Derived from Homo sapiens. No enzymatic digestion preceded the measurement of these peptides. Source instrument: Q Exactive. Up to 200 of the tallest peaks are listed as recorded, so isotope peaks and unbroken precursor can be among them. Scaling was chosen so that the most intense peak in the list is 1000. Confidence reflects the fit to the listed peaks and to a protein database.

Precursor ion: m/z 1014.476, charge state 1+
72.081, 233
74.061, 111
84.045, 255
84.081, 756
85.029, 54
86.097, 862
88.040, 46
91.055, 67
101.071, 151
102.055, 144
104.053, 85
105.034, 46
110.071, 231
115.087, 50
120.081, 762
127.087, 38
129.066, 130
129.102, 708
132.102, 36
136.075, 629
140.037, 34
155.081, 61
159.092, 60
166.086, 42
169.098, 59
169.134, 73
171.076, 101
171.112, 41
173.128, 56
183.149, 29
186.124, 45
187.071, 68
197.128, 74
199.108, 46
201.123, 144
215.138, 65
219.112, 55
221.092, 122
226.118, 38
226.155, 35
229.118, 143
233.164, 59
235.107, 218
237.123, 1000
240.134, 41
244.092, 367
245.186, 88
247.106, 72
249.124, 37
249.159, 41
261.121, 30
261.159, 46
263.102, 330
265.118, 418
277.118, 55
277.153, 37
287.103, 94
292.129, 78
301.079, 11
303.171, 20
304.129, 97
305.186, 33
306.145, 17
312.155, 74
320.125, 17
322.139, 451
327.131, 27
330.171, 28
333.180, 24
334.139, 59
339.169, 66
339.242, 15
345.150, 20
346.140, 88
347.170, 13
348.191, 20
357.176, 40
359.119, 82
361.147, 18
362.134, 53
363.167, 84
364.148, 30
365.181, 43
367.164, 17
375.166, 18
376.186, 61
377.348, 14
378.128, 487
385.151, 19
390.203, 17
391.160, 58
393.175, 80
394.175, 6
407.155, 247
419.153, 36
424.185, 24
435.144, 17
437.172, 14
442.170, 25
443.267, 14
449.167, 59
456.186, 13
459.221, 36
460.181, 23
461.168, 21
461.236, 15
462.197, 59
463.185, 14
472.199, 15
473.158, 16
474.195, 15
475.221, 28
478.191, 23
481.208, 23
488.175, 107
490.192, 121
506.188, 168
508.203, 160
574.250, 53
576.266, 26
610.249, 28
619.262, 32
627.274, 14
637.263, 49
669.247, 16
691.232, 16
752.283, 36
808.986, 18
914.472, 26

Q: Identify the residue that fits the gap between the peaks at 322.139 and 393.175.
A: The observed gap, 71.036, agrees with the residue mass of alanine (A), 71.037.

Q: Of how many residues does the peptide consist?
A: It has 9 residues.

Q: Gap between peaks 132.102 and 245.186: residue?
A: The gap equals 113.084 and corresponds to leucine or isoleucine (L/I), which has a residue mass of 113.084.

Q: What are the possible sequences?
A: TYGADFDLL, confident, 99%

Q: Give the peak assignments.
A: 132.102 (y1), 245.186 (y2), 265.118 (b2), 322.139 (b3), 393.175 (b4), 508.203 (b5), 375.166 (b4-18), 490.192 (b5-18), 637.263 (b6-18), 752.283 (b7-18), 74.061 (a1), 237.123 (a2), 365.181 (a4), 244.092 (int(GAD)), 292.129 (int(YGA)), 334.139 (int(ADF)), 376.186 (int(FDL)), 378.128 (int(DFD)), 391.160 (int(GADF)), 407.155 (int(YGAD)), 449.167 (int(ADFD)), 86.097 (immonium L/I), 88.040 (immonium D), 120.081 (immonium F), 136.075 (immonium Y), 394.175 (b4 iso1)

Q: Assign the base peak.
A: The peak at m/z 237.123 comes from a2, that is, the first 2 residues (TY), charge 1+, minus CO.